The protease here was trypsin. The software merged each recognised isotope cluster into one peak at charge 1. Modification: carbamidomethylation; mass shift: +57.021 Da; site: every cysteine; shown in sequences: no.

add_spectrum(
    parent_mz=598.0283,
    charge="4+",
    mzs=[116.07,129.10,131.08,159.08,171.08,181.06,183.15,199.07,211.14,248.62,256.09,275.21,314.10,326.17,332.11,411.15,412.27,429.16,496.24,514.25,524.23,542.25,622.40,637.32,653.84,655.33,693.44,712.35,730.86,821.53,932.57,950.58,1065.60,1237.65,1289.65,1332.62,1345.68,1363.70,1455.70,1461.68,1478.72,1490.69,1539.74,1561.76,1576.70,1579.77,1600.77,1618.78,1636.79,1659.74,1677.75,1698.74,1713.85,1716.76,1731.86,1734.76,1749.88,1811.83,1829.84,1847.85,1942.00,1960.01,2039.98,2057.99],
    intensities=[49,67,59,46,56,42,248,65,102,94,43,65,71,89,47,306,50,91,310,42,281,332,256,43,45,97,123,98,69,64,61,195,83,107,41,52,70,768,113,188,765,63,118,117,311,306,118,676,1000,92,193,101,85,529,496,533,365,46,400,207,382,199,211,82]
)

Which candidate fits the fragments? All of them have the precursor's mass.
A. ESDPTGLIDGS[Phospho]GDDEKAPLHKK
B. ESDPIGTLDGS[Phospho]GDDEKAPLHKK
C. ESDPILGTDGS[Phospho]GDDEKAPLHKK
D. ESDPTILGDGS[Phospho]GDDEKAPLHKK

Answer: C (ESDPILGTDGS[Phospho]GDDEKAPLHKK).

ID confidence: 98%
Fragment matches: y16-H3PO4+ at 1636.79, y13-H3PO4+ at 1363.70, y14-H3PO4+ at 1478.72, y16+ at 1734.76, y16-H2O+ at 1716.76, y17-H2O+ at 1829.84, y17-H3PO4+ at 1749.88, b5+ at 542.25, y14+ at 1576.70, b4-H2O+ at 411.15, y15-H3PO4+ at 1579.77, b5-H2O+ at 524.23, y5+ at 622.40, internal PI-CO at 183.15, y19-H2O+ at 2039.98, y17+ at 1847.85, y19-H3PO4+ at 1960.01, y8+ at 950.58, y15+ at 1677.75, y13+ at 1461.68, y6+ at 693.44, y11+ at 1237.65, internal PI at 211.14, b7+ at 712.35, b6+ at 655.33, y15-H2O+ at 1659.74, b4+ at 429.16, internal DPI at 326.17, y9+ at 1065.60, y19+ at 2057.99, b3-H2O+ at 314.10, y1-H2O+ at 129.10, b2-H2O+ at 199.07, y2+ at 275.21, y7+ at 821.53, y8-H2O+ at 932.57, internal GT-CO at 131.08, y3+ at 412.27, b3+ at 332.11, internal GT at 159.08, y12-H3PO4++ at 653.84, b6-H2O+ at 637.32, a5+ at 514.25